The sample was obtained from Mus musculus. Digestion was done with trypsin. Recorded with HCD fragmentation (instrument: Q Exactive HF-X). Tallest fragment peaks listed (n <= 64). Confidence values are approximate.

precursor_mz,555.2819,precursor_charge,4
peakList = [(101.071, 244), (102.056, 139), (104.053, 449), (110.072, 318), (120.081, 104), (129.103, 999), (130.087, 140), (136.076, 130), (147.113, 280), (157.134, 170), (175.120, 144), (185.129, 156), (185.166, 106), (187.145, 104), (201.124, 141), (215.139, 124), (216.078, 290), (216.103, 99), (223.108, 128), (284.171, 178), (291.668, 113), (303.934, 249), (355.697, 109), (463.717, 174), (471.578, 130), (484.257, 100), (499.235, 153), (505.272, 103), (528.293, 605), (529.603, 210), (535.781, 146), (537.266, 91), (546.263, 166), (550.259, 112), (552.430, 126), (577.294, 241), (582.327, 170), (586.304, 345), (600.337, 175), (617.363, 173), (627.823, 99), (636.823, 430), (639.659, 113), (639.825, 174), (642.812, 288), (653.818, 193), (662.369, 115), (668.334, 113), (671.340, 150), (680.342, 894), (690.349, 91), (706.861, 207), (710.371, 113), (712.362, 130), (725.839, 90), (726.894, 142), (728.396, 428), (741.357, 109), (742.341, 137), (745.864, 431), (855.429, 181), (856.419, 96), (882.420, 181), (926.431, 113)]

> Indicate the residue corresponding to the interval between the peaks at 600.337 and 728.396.
The residue matching the gap of 128.059 is glutamine (Q), residue mass 128.059.

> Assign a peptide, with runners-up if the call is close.
KLQETQMSTTSKLEEAEHK (prob. 99%)

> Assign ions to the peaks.
147.113 y1; 284.171 y2; 484.257 y4; 742.341 y6; 855.429 y7; 535.781 y9 2+; 586.304 y10 2+; 636.823 y11 2+; 680.342 y12 2+; 745.864 y13 2+; 600.337 b5; 728.396 b6; 129.103 y1-H2O; 130.087 y1-NH3; 577.294 y10-H2O 2+; 627.823 y11-H2O 2+; 671.340 y12-H2O 2+; 582.327 b5-H2O; 291.668 b5-H2O 2+; 355.697 b6-H2O 2+; 101.071 Q immonium; 102.056 E immonium; 104.053 M immonium; 110.072 H immonium

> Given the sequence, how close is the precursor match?
We calculate m/z 555.2810, so the error is +1.7 ppm.